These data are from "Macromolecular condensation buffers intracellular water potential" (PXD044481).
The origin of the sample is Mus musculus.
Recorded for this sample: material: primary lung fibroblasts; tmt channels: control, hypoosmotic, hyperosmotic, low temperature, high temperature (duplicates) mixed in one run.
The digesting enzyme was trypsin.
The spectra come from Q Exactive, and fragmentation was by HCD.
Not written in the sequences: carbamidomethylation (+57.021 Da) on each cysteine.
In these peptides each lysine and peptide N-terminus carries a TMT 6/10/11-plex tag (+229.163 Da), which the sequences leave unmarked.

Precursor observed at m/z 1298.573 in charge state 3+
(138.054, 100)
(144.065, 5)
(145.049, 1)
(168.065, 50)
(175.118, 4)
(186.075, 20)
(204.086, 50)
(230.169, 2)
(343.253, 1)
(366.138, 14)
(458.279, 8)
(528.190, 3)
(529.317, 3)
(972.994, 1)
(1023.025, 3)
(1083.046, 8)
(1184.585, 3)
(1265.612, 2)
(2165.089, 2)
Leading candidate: LDAPTNLQFVNETDR, glycosylated (about 1931 Da of glycan, composition uncertain), taking the precursor as the M+1 isotope peak
Confidence: high
Matched peaks:
(138.054, 100) HexNAc fragment
(144.065, 5) HexNAc fragment
(145.049, 1) ?
(168.065, 50) HexNAc-2H2O
(175.118, 4) y1
(186.075, 20) HexNAc-H2O
(204.086, 50) HexNAc
(230.169, 2) cleaved tag
(343.253, 1) b1
(366.138, 14) HexHexNAc
(458.279, 8) b2
(528.190, 3) Hex2HexNAc
(529.317, 3) b3
(972.994, 1) ?
(1023.025, 3) ?
(1083.046, 8) Y1^2
(1184.585, 3) Y2^2
(1265.612, 2) Y3^2
(2165.089, 2) Y1